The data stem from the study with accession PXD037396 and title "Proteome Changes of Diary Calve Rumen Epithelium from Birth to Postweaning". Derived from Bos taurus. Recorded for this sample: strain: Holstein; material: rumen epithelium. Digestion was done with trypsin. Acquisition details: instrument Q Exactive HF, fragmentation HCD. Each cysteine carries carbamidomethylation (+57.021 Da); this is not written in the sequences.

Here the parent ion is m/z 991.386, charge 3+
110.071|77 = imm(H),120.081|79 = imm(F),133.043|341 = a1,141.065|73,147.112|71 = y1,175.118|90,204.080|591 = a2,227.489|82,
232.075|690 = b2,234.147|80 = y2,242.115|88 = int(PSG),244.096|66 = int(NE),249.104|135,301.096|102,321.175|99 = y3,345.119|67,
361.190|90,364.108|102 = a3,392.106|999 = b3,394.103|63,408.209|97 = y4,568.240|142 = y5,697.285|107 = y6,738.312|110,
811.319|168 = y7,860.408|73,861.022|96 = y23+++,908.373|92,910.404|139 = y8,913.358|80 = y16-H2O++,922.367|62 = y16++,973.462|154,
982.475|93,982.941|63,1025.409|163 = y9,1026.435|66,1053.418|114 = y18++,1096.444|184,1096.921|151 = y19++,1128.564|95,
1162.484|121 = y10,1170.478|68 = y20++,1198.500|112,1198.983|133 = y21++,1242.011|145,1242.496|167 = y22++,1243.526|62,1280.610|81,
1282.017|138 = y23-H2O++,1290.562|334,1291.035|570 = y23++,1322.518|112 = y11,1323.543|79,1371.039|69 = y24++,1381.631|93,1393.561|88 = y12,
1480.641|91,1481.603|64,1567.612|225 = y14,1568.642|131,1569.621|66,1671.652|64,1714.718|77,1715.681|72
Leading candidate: CACPSGFSFDQ[+0.9840]FSSACHDVNECSSSK (0.90)
Elemental formula: C120H174N34O47S4
Calculated monoisotopic mass: 2971.1153 Da
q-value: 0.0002
Protein match: Fibrillin-2 (FBN2, F1MTZ4)
Taxon: Bos taurus
Observed mass: 2971.136 Da
Residues the ladder does not order: C1-A2, F9-D10, Q11-F12